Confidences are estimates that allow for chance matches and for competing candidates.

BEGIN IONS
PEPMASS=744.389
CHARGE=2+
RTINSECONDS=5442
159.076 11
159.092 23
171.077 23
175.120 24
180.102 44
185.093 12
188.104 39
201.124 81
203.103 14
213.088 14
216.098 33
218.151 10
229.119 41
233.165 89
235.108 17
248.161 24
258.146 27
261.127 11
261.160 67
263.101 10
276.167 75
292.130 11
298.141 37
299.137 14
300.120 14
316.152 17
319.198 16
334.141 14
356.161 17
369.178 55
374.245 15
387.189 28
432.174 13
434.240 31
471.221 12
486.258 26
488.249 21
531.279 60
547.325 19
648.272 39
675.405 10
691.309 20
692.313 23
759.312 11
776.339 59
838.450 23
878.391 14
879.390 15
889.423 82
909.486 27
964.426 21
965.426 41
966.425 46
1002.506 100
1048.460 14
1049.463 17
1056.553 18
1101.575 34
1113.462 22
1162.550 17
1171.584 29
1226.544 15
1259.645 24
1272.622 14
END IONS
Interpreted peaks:
1002.506: y8
889.423: y7
201.124: a2
276.167: y2
776.339: y6
369.178: b4-H2O
229.119: b2
298.141: b3-H2O
1101.575: y9
387.189: b4
258.146: SAV internal
486.258: b5
175.120: y1
1259.645: y11
488.249: y4
316.152: b3
213.088: PD internal
185.093: PD-CO internal
471.221: y4-NH3
159.076: SA internal
759.312: y6-NH3
Interpretation: DISAVLLQC(cam)PDTR (prob. 90%)
Modified residues: carbamidomethylation on C9
Theoretical neutral mass: 1486.7450 Da
Backbone bonds with an ion: 9 of 12
Protein match: Glycine cleavage system P protein (A0A8R2DPA1)
Location: 247-259
Species: Bombyx mori
Order taken from the database: D1-I2, Q8-C9, P10-D11

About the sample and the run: Sample from Bombyx mori. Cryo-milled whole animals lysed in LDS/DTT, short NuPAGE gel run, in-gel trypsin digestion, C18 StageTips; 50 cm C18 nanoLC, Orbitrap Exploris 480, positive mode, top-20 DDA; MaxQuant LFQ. The sample: material: whole animal; time: pupa, day 3 post-pupation; stage: pupa. Digest: trypsin. Recorded with HCD fragmentation (instrument: Orbitrap Exploris 480).